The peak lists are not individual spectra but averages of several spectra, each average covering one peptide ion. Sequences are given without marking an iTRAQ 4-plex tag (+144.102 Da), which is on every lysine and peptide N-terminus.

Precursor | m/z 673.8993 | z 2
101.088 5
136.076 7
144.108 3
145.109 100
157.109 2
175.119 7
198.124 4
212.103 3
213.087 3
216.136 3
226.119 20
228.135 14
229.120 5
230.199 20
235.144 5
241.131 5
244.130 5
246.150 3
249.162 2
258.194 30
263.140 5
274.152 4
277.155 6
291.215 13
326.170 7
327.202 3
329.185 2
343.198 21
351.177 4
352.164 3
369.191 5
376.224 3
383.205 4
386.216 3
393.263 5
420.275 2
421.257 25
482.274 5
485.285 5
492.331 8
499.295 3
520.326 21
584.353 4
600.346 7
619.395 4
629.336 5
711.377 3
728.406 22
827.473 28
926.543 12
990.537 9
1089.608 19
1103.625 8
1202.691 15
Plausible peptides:
* LYVVQTRPQV [very high]
PTMs: only the fixed ones
Molecular formula: C59[13C]3H103N16[15N]O16
Monoisotopic mass: 1345.7840 Da
Share of listed intensity explained: 77%
From protein: Alpha-glucan water dikinase 1, chloroplastic (GWD1, Q9SAC6)
Annotated peaks:
101.088 5 ?
136.076 7 Imm-Y
144.108 3 ?
145.109 100 whole tag
157.109 2 ?
175.119 7 ?
198.124 4 int(PQ-CO)
212.103 3 ?
213.087 3 ?
216.136 3 ?
226.119 20 int(PQ)
228.135 14 y2-H2O
229.120 5 y2-NH3
230.199 20 a1
235.144 5 int(YV-CO)
241.131 5 ?
244.130 5 ?
246.150 3 ?
249.162 2 ?
258.194 30 b1
263.140 5 int(YV)
274.152 4 ?
277.155 6 ?
291.215 13 ?
326.170 7 y3-NH3
327.202 3 int(VVQ)
329.185 2 int(VQT)
343.198 21 y3
351.177 4 ?
352.164 3 ?
369.191 5 ?
376.224 3 ?
383.205 4 ?
386.216 3 int(QTR)
393.263 5 a2
420.275 2 ?
421.257 25 b2
482.274 5 y4-NH3
485.285 5 int(VQTR)
492.331 8 a3
499.295 3 y4
520.326 21 b3
584.353 4 ?
600.346 7 y5
619.395 4 b4
629.336 5 ?
711.377 3 y6-NH3
728.406 22 y6
827.473 28 y7
926.543 12 y8
990.537 9 ?
1089.608 19 y9
1103.625 8 ?
1202.691 15 ?

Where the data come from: Sample origin: Arabidopsis thaliana. Method used for fragmentation: HCD.